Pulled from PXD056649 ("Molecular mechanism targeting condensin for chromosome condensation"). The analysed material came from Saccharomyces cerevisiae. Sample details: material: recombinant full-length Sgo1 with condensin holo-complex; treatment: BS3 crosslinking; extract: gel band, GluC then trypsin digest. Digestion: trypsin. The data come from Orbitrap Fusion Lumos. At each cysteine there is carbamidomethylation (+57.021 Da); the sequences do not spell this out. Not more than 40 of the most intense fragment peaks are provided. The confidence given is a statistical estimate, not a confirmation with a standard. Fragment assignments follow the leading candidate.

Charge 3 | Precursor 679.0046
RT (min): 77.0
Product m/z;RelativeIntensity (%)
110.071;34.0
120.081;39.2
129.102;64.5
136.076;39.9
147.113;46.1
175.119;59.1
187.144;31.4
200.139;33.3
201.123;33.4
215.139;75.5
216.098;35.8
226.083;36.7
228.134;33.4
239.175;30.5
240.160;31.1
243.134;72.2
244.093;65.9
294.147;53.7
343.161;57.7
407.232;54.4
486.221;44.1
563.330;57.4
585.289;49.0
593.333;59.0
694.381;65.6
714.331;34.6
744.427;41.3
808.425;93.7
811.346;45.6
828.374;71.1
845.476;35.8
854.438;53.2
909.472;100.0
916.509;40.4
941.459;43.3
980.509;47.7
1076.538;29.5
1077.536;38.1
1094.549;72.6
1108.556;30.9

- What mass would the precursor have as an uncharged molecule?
  Evaluating 3 × (m/z − 1.00728) gives 2033.992 Da.

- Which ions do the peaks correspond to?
  y8 (909.472), y7 (808.425), a2 (215.139), y10 (1094.549), b2 (243.134), b7 (828.374), int EN (244.093), y6 (694.381), y1-H2O (129.102), y5 (593.333), int NEV (343.161), y3 (407.232), y2 (294.147), b5 (585.289), y9 (980.509), y1 (147.113), b7-NH3 (811.346), b4 (486.221), b8 (941.459), y7-CH4SO (744.427), y9-CH4SO (916.509), y10-H2O isotope (1077.536), int EN-H2O (226.083), y8-CH4SO (845.476), int TN (216.098), b6 (714.331), int NI (228.134), int NI-CO (200.139), y10-H2O (1076.538)

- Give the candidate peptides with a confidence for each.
  - IENEVENINATNTSVLM(ox)K	firm, 99%